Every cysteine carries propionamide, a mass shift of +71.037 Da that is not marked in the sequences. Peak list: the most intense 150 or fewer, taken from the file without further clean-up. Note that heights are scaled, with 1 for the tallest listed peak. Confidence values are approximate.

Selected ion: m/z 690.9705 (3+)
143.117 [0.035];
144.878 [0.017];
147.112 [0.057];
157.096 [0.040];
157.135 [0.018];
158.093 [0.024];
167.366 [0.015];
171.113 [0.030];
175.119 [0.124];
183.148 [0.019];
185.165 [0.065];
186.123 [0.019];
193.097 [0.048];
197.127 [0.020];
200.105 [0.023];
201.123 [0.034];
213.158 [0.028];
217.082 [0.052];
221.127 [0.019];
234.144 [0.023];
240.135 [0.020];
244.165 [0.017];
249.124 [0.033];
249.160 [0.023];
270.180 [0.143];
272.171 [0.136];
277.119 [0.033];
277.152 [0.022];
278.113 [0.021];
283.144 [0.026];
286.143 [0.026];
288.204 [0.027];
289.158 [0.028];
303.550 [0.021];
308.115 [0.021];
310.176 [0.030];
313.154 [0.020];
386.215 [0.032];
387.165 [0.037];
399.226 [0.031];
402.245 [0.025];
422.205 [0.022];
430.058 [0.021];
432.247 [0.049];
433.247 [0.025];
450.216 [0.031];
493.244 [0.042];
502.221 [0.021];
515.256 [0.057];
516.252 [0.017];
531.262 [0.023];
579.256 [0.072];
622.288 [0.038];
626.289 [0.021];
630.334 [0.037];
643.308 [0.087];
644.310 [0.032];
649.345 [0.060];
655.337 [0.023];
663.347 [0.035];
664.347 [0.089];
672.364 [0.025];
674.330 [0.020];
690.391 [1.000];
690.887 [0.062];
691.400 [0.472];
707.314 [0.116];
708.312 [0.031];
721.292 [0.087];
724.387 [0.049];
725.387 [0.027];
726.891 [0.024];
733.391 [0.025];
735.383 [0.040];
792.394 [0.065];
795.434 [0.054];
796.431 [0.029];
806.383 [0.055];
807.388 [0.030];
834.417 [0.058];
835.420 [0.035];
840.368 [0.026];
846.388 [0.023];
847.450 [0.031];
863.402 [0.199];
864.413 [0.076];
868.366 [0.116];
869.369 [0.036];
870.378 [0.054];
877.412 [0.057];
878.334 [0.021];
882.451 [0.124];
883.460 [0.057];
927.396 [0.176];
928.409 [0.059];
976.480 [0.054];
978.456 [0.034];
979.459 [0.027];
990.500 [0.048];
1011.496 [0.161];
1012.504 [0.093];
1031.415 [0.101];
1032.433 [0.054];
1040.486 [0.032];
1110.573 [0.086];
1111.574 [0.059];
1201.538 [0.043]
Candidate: FSHDAYFYLGYQEQM[Oxidation]R [99%]
Modified residues: oxidation on M15; Formula: C95H127N23O28S; Calculated mass: 2069.8942 Da; Error: -2.2 ppm; Intensity explained: 23%; Bond coverage: 9 of 15; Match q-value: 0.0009; Precursor neutral mass: 2069.890 Da; Order not shown by the fragments: F1-Y6, Q14-M15
Peak assignments:
y(1)	175.119
y(3)	450.216
y(4)	579.256
y(5)	707.314
y(6)	870.378
y(7)	927.396
y(8)	1040.486
b(6)	721.292
b(7)	868.366
b(8)	1031.415
b(10)	1201.538
y(1)-NH3	158.093
y(3)-CH4SO	386.215
y(4)-CH4SO	515.256
y(6)-CH4SO	806.383
y(7)-CH4SO	863.402
y(8)-CH4SO	976.480
a(7)	840.368
y(5) M+1	708.312
y(6)-CH4SO M+1	807.388
b(7) M+1	869.369

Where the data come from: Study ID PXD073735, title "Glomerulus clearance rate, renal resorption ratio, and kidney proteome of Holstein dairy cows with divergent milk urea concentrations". The sample was prepared from Bos taurus. Sample conditions: strain: German Holstein; material: kidney cortex and medulla; medium: total mixed ration, 15% crude protein. Digestion of the proteins employed trypsin. The spectra were recorded on Q Exactive HF.